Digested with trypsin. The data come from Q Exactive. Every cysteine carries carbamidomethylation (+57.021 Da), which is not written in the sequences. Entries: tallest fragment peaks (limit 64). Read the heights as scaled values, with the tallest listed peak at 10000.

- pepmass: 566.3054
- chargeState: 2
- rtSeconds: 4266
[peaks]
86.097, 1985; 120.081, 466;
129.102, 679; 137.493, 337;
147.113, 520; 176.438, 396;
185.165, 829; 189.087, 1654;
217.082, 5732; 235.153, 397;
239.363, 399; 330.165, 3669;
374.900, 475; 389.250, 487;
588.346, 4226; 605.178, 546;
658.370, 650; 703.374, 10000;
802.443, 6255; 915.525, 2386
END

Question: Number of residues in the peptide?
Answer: Its length is 11 residues.

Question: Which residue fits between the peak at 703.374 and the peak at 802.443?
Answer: Observed 99.069, residue mass 99.068, matched to valine (V).

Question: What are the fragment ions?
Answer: y3 +TLR 389.250, y6 +GAA 588.346, y7 +D 703.374, y8 +V 802.443, y9 +L 915.525, b2 +SE 217.082, b3 +L 330.165, a2 189.087, immonium L/I 86.097

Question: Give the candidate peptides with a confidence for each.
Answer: {"SELVDGAATLR": "99%"}

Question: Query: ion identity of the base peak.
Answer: The ion y7 accounts for m/z 703.374: the last 7 residues (DGAATLR), charge 1+.

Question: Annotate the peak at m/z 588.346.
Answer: m/z 588.346 represents y6, namely the last 6 residues (GAATLR), charge 1+.

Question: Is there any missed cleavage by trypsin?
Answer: No, none.

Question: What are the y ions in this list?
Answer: y3, y6, y7, y8 and y9.